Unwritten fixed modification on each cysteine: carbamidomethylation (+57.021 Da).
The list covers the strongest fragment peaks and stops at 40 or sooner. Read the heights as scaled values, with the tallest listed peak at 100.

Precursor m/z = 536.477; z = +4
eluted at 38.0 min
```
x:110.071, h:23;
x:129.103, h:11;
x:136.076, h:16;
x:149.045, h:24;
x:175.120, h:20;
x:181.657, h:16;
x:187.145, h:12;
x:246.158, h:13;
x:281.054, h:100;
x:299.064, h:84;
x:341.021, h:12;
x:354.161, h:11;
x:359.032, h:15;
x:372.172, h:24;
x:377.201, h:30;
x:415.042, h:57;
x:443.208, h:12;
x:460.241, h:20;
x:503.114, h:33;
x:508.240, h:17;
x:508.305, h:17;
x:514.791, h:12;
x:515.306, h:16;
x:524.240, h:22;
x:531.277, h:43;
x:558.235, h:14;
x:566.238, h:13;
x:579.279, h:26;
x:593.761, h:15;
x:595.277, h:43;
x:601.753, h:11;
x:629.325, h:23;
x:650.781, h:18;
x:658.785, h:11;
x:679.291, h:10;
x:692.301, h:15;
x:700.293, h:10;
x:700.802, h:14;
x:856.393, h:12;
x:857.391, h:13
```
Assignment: AYHAM(+15.99)SSTHEANTMAM(+15.99)MAR
Conf.: 0.30
Alternatives: AYHAM(+15.99)SSTHEANTM(+15.99)AMMAR, 0.30; AYHAMSSTHEANTM(+15.99)AM(+15.99)MAR, 0.25
Source protein: ESAT-6-like protein EsxH (esxH, P9WNK3)
Protein positions: 68-86
Species: Mycobacterium tuberculosis
Annotated peaks, assuming the first: 110.071 immonium H; 136.076 immonium Y; 175.120 y1; 246.158 y2; 354.161 b3-H2O; 372.172 b3; 377.201 y3; 443.208 b4; 460.241 y4-CH4SO; 524.240 y4; 531.277 y5-CH4SO; 566.238 b10^2; 595.277 y5; 601.753 b11^2; 658.785 b12^2; 700.293 b13-H2O^2

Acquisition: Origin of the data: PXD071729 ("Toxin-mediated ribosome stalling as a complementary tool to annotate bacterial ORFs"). The sample was obtained from Mycobacterium tuberculosis H37Rv. The digestion used trypsin. The mass spectrometer used for acquisition was Orbitrap Eclipse.